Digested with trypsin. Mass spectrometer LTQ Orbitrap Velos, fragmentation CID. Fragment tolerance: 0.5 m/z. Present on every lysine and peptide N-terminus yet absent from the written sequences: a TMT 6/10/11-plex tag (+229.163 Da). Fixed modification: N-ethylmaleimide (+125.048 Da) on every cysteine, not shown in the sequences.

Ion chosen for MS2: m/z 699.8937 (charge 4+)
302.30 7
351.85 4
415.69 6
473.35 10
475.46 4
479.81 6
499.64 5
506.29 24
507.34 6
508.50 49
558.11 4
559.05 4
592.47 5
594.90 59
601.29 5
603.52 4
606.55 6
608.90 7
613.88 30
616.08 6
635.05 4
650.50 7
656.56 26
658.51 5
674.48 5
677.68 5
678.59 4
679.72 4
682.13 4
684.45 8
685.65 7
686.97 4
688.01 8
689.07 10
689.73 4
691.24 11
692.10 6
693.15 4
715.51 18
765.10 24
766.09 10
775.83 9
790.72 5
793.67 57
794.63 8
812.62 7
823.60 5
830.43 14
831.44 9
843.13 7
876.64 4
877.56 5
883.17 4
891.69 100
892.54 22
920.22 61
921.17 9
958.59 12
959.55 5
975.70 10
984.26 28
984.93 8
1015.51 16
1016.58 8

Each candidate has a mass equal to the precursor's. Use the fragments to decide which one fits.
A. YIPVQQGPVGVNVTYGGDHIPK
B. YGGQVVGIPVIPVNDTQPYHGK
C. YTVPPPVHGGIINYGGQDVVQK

Candidate A. Compare the matched b and y ions: 19 for A, 7 for B and 5 for C.

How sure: 99%
Peak annotations: 473.35 y(2), 506.29 b(2), 507.34 b(2) isotope, 508.50 b(7)^2, 594.90 y(15)^3, 613.88 y(16)^3, 656.56 y(17)^3, 715.51 y(11)^2, 765.10 y(12)^2, 793.67 y(13)^2, 830.43 b(5), 831.44 b(5) isotope, 843.13 y(14)^2, 877.56 y(6)-H2O, 891.69 y(15)^2, 920.22 y(16)^2, 958.59 b(6), 959.55 b(6) isotope, 984.26 y(17)^2, 1015.51 b(7), 1016.58 b(7) isotope